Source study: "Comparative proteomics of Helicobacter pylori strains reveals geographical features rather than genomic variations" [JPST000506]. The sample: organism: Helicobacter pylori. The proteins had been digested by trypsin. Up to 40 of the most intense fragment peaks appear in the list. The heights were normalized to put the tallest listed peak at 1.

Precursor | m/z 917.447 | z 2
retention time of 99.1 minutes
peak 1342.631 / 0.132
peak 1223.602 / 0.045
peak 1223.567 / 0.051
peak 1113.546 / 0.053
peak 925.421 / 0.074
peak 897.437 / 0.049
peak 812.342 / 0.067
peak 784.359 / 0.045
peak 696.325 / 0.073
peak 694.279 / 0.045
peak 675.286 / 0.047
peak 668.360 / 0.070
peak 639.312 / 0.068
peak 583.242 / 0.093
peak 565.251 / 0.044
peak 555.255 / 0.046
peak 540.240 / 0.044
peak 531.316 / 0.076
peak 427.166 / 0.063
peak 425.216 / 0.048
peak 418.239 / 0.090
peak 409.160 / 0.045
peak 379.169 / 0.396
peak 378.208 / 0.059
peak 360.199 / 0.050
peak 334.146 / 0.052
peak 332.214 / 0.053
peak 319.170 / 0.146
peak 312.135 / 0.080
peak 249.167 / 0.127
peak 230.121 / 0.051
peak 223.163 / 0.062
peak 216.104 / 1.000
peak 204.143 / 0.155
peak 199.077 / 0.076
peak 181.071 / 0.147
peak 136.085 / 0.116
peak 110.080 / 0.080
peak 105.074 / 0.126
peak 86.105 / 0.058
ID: SQYLTQGVDSSHIVDGK
How sure: 40%
Runners-up: SQYITQGVDSSHIVDGK (prob. 20%)
These differ only by I and L, which have the same mass.
Neutral mass: 1832.879 Da
Fragment assignments (first sequence): {"y5+": 531.32, "y6+": 668.36, "y11+": 1113.55, "y12-H2O+": 1223.60}